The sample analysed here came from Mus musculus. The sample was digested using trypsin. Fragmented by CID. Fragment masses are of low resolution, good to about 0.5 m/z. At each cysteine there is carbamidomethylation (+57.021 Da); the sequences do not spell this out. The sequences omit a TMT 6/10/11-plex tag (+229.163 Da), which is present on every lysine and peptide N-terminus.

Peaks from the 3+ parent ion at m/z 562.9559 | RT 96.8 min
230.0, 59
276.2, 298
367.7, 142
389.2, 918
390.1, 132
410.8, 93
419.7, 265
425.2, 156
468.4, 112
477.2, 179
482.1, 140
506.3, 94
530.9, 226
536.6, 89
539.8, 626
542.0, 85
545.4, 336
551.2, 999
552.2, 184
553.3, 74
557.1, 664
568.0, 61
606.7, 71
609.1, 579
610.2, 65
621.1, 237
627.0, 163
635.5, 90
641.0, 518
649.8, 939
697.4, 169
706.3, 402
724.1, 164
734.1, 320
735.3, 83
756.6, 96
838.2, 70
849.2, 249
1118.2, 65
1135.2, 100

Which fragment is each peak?
y(2) +TR at 276.2, y(3) +I at 389.2, y(5) +GY at 609.1, y(6) +D at 724.1, y(7) +N at 838.2, y(7)++ at 419.7, y(8)++ +D at 477.2, b(2) +LY at 506.3, b(3) +D at 621.1, b(4) +L at 734.1, b(4)++ at 367.7, b(5) +D at 849.2, b(5)++ at 425.2, b(6)++ +N at 482.1, b(7)++ +D at 539.8, b(8) +G at 1135.2, b(8)++ at 568.0, b(9)++ +Y at 649.8, b(10)++ +I at 706.3, b(11)++ +T at 756.6, b(8)-NH3 at 1118.2, b(10)-H2O++ at 697.4, precursor-H2O+++ at 557.1, y(3) iso1 at 390.1, y(5) iso1 at 610.2, b(4) iso1 at 735.3

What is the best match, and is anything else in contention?
LYDLDNDGYITR
Conf.: 0.99

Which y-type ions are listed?
y2, y3, y5, y6, y7 and y8.

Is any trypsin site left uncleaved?
Zero missed sites.

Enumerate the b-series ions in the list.
b2, b3, b4, b5, b6, b7, b8, b9, b10 and b11.